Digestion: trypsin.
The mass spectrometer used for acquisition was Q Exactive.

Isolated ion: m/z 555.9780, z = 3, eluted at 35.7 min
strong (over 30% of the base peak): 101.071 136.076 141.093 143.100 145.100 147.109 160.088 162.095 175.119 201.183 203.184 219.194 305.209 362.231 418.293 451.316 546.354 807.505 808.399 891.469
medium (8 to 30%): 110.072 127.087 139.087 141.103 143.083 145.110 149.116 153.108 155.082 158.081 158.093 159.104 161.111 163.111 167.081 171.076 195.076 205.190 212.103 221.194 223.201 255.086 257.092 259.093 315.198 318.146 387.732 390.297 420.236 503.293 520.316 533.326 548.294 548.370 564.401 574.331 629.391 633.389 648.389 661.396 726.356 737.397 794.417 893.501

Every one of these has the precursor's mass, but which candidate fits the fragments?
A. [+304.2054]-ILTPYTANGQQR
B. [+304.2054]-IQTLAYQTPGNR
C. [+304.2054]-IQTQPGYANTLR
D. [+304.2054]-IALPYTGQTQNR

C, namely [+304.2054]-IQTQPGYANTLR.

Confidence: 0.99
Peak assignments: {"y1": 175.119, "y4": 503.293, "y5": 574.331, "y6": 737.397, "y7": 794.417, "y8": 891.469, "b1": 418.293, "b2": 546.354, "y1-NH3": 158.093, "b3-H2O": 629.391, "a1": 390.297, "internal-PGY": 318.146, "Imm-Q": 101.071, "Imm-Y": 136.076}